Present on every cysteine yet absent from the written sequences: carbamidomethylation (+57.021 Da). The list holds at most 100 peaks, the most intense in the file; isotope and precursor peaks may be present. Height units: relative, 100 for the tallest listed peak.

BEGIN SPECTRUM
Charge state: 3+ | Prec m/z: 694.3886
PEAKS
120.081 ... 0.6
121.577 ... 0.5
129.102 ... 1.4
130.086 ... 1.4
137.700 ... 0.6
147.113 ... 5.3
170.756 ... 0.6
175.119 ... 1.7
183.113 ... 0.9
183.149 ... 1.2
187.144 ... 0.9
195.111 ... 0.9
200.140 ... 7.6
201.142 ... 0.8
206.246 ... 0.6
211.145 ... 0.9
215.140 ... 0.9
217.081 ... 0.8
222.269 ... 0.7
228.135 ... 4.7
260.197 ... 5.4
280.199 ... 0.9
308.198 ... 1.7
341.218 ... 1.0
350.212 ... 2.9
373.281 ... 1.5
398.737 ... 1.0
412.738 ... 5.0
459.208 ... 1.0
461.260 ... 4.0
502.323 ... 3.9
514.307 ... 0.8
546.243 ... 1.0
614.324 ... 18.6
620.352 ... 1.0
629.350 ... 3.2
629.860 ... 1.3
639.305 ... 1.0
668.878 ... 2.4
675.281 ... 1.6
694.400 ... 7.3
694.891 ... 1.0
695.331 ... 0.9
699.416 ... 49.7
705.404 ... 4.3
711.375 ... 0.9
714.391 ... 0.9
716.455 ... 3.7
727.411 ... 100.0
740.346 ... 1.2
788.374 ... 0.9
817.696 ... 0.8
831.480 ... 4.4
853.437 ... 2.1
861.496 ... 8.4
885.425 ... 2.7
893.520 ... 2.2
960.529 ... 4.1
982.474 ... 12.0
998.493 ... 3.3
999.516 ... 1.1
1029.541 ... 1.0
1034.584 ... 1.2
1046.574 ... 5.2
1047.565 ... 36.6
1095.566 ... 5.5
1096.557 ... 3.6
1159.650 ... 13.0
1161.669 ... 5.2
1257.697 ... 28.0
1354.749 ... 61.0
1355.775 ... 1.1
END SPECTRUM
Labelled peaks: {"129.10": "y1-H2O", "130.09": "y1-NH3", "147.11": "y1", "183.15": "int. LP-CO", "187.14": "y3²⁺", "195.11": "int. PP", "211.15": "int. LP", "215.14": "int. TI", "217.08": "int. SE", "260.20": "y2", "308.20": "int. LPP", "373.28": "y3", "412.74": "b8²⁺", "459.21": "int. EDTI", "461.26": "b9²⁺", "502.32": "y4", "614.32": "b6", "620.35": "y11-H2O²⁺", "629.35": "y11²⁺", "668.88": "y12-H2O²⁺", "699.42": "a7", "716.46": "y6", "727.41": "b7", "831.48": "y7", "960.53": "y8", "1029.54": "y9-H2O", "1034.58": "b10", "1047.57": "y9", "1257.70": "y11", "1354.75": "y12"}
Candidates:
1) LREASGLPPLSEDTIEIIK, 0.99
Error: +1.1 ppm | Backbone bonds with an ion: 12 of 18 | Protein's organism: Trichoplusia ni | Precursor neutral mass: 2080.144 Da | Order taken from the database: L1-G6, T14-I15

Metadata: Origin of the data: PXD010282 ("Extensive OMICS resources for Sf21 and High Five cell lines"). The study covers Spodoptera frugiperda and Trichoplusia ni. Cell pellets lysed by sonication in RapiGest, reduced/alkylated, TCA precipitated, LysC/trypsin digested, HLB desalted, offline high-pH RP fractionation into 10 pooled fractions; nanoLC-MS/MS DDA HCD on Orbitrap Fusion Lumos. Recorded for this sample: strain: High Five; material: cells; extract: tryptic peptides, high pH reversed-phase prefractionated; method: MaxQuant Andromeda peak list, HCD FTMS. enzyme=trypsin. Note that fragments of known charge are reported as if singly charged.